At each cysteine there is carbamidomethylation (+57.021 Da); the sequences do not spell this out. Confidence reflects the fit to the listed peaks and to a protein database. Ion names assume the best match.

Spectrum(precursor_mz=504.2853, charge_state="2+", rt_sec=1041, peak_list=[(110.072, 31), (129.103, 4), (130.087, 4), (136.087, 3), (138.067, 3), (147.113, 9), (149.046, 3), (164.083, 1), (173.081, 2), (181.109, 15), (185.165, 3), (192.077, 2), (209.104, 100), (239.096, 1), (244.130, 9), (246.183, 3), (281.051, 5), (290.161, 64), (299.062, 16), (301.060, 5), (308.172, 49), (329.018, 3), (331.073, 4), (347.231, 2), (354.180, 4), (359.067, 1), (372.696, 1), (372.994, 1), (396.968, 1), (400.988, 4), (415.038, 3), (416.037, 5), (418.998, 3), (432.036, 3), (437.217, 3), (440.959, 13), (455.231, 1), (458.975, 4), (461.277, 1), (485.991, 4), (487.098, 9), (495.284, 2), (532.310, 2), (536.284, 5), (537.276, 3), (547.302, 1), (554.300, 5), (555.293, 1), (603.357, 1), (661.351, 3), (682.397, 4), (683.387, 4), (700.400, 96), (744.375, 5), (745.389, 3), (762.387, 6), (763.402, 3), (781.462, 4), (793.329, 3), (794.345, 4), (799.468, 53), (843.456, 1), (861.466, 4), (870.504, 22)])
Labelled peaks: y1 147.11, y2 246.18, y3 347.23, y4 461.28, y5 532.31, y6 603.36, y7 700.40, y8 799.47, y9 870.50, b2 209.10, b3 308.17, b6 547.30, b7 661.35, b8 762.39, b9 861.47, y1-H2O 129.10, y1-NH3 130.09, y7-H2O 682.40, y8-H2O 781.46, b3-H2O 290.16, b8-H2O 744.38, b8-H2O++ 372.70, b9-H2O 843.46, a2 181.11, prec-H2O++ 495.28, int. PAAN 354.18, Imm-H 110.07
Top hit: HAVPAANTVK - 99%
PTMs: none
Monoisotopic mass: 1006.5560 Da
Bond coverage: 9 of 9
Protein match: Fibroblast growth factor receptor 2 (FGFR2, P21802)
Organism: Homo sapiens

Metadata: Sampled organism(s): Homo sapiens. Fragmentation by HCD.